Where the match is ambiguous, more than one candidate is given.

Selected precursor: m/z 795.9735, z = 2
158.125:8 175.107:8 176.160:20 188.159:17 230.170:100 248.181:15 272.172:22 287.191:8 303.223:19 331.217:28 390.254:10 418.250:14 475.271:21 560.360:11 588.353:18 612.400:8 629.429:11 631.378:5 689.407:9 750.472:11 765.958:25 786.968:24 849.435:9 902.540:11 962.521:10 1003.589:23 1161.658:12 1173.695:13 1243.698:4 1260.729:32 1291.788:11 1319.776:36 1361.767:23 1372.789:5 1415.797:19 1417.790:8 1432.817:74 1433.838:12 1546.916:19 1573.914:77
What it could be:
1. [TMT6plex]-TSGITC[Carbamidomethyl]IK[TMT6plex]PR | high
Chemical formula: C63[13C]8H125N17[15N]2O19S
Calculated monoisotopic mass: 1589.9329 Da
Error: -0.3 ppm
Share of listed intensity explained: 56%
Protein match: Reelin (RELN, P78509)
Location: 1516-1525
Taxon: Homo sapiens
Annotated peaks:
158.125 8 ?
175.107 8 ?
176.160 20 ?
188.159 17 ?
230.170 100 cleaved tag
248.181 15 ?
272.172 22 y2
287.191 8 ?
303.223 19 a1
331.217 28 b1
390.254 10 a2
418.250 14 b2
475.271 21 b3
560.360 11 a4
588.353 18 b4
612.400 8 y3-NH3
629.429 11 y3
631.378 5 internal C[Carbamidomethyl]IK[TMT6plex]
689.407 9 b5
750.472 11 ?
765.958 25 ?
786.968 24 prec-H2O(2+)
849.435 9 b6
902.540 11 y5
962.521 10 b7
1003.589 23 y6
1161.658 12 ?
1173.695 13 y8
1243.698 4 y9-NH3
1260.729 32 y9
1291.788 11 a8
1319.776 36 b8
1361.767 23 ?
1372.789 5 ?
1415.797 19 ?
1417.790 8 ?
1432.817 74 ?
1433.838 12 ?
1546.916 19 ?
1573.914 77 ?

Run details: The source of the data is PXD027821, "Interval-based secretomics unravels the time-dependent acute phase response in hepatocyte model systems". Taxon: Homo sapiens. Sample conditions: material: secretome (cell culture supernatant). The digestion used trypsin. The mass spectrometer was Q Exactive.